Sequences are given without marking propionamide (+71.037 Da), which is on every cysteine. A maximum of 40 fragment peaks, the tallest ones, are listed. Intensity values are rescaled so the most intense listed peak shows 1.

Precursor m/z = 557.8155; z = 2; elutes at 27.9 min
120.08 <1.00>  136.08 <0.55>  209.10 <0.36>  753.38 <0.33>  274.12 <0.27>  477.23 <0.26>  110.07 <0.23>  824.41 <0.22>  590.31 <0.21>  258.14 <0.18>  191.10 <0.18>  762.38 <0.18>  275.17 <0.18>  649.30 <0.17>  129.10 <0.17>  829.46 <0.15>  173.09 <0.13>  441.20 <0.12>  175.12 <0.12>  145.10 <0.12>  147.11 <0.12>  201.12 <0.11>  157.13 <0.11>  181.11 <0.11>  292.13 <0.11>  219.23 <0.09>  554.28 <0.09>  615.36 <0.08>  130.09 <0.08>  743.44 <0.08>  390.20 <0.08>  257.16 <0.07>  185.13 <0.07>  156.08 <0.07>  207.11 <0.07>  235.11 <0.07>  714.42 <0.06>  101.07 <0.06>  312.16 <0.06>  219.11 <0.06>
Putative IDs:
1) TAIDVAQLQR - 90%
Modified residues: none
Elemental formula: C47H83N15O16
Precursor error: +2.0 ppm
Share of listed intensity explained: 11%
Neutral mass: 1113.616 Da
Residues whose order the peaks leave open: T1-A2, A6-Q9
Assignments:
829.46	y7
173.09	b2
175.12	y1
145.10	a2
615.36	y5
714.42	y6
101.07	imm Q

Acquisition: The digestion used trypsin. MS instrument: Q Exactive.